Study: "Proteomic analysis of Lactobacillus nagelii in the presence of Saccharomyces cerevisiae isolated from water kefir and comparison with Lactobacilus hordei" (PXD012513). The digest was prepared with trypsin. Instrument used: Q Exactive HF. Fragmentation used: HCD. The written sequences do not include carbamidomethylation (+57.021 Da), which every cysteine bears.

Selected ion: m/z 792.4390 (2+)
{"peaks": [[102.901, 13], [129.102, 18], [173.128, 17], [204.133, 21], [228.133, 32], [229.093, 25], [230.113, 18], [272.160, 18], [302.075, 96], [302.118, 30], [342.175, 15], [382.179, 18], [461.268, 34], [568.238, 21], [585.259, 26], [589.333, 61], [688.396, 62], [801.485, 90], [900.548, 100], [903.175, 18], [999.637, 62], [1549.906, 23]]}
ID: INNNEVVLVQSGIGK
Certainty: 99%
Modifications: none
Chemical formula: C68H118N20O23
Share of listed intensity explained: 62%
Bonds covered: 9 of 14
Precursor neutral mass: 1582.863 Da
Fragment assignments:
m/z 900.55: y9+
m/z 801.49: y8+
m/z 688.40: y7+
m/z 589.33: y6+
m/z 461.27: y5+
m/z 228.13: b2+
m/z 585.26: b5+
m/z 229.09: NN internal
m/z 568.24: b5-NH3+
m/z 204.13: y2+
m/z 129.10: y1-H2O+
m/z 342.18: b3+